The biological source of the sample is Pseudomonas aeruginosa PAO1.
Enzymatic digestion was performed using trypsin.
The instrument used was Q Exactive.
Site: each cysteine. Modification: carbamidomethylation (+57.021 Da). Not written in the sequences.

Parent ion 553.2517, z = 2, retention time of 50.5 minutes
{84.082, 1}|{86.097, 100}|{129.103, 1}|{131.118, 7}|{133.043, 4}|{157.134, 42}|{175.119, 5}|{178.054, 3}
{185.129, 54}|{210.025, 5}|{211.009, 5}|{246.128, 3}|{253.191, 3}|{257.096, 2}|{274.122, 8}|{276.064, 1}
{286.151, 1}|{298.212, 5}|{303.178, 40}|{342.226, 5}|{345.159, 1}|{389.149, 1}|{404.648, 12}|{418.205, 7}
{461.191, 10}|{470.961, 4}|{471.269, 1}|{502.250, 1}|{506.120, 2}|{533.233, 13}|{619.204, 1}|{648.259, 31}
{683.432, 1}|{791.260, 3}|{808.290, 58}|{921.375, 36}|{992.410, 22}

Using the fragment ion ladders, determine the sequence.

Precursor at m/z 553.2517 and 2+, hence neutral mass 1104.489 Da.

y series read C-terminus first; origin at water plus a proton (19.018):
y1 175.119: +156.101 = R
y2 303.178: +128.059 = Q
y3 418.205: +115.027 = D
y4 533.233: +115.028 = D
y5 648.259: +115.026 = D
y6 808.290: +160.031 = C(+57.02)
y7 921.375: +113.085 = L/I
y8 992.410: +71.035 = A
The last y ion falls 113.09 short of MH+, which corresponds to L/I

b-ion series, N-terminus onward, starting at 1.007 (a proton):
b2 185.129: +184.122 = a gap that may be A + L/I (this step gives no order)
b3 298.212: +113.083 = L/I

Sequence matched: IALCDDDQR (theoretical mass 1104.487 Da). These steps cannot tell L from I.

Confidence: 99%
Marked peaks:
- immonium L/I, 86.097
- immonium C(cam), 133.043
- a2, 157.134
- y1, 175.119
- b2, 185.129
- int. LC-CO, 246.128
- int. LC, 274.122
- int. CD, 276.064
- y2-NH3, 286.151
- b3, 298.212
- y2, 303.178
- int. ALC, 345.159
- int. LCD, 389.149
- y6²⁺, 404.648
- y3, 418.205
- y7²⁺, 461.191
- int. CDDD, 506.120
- y4, 533.233
- y5, 648.259
- y6-NH3, 791.260
- y6, 808.290
- y7, 921.375
- y8, 992.410